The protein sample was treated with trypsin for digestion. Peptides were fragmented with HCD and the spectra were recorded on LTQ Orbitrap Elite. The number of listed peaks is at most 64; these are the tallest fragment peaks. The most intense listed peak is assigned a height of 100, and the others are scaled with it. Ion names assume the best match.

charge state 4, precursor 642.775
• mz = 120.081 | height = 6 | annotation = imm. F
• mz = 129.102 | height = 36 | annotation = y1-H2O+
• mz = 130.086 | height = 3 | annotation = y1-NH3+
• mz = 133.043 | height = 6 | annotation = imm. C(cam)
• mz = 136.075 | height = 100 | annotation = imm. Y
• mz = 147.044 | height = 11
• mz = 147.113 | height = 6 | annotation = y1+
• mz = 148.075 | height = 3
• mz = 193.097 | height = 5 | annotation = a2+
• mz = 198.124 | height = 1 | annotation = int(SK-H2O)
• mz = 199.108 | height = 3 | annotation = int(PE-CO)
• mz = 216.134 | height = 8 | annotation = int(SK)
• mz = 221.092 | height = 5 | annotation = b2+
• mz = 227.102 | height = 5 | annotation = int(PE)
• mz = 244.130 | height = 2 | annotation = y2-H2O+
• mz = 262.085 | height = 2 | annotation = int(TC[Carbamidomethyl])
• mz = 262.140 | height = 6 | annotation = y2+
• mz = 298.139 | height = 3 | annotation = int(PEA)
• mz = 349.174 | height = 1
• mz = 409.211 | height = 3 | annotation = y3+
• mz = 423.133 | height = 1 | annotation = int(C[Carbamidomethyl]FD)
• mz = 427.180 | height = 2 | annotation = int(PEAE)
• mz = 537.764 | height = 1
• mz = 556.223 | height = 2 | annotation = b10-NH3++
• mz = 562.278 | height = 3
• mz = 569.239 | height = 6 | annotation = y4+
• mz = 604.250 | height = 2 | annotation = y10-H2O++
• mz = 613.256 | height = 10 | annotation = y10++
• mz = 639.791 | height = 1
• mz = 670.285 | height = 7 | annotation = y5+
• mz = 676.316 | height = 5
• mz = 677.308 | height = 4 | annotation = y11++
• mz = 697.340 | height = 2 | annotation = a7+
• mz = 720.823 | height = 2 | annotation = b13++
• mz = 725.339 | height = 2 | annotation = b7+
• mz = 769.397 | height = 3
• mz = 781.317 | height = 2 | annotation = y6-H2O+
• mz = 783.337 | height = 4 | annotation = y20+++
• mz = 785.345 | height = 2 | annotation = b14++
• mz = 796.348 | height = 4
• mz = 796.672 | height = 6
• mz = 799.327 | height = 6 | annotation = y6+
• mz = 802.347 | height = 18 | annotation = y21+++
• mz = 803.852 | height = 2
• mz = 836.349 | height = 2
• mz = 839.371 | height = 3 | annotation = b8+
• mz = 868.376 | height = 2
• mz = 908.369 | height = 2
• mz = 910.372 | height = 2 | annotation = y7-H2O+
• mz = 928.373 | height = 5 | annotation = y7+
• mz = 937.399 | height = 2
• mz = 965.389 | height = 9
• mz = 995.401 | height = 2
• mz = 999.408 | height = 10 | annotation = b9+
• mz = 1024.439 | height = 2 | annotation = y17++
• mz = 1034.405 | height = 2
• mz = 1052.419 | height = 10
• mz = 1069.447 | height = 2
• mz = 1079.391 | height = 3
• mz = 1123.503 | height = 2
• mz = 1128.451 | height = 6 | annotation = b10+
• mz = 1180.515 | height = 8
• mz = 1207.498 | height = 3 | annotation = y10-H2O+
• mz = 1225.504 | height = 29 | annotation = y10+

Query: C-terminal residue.
That is lysine (K).

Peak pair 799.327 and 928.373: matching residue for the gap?
A difference of 129.046 is observed; it matches glutamate (E), residue mass 129.043.

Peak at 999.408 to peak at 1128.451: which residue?
The peaks are 129.043 apart, matching glutamate (E) with residue mass 129.043.

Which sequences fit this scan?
{"YGGSRGFNC[Carbamidomethyl]ESKPEAEETC[Carbamidomethyl]FDK": 0.99}

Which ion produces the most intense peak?
The peak at m/z 136.075 belongs to imm. Y, i.e. the immonium ion of tyrosine.

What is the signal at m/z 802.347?
m/z 802.347 is labelled y21+++, which refers to the last 21 residues (GGSRGFNCESKPEAEETCFDK), charge 3+.

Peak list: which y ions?
y1, y2, y3, y4, y5, y6, y7, y10, y11, y17, y20 and y21.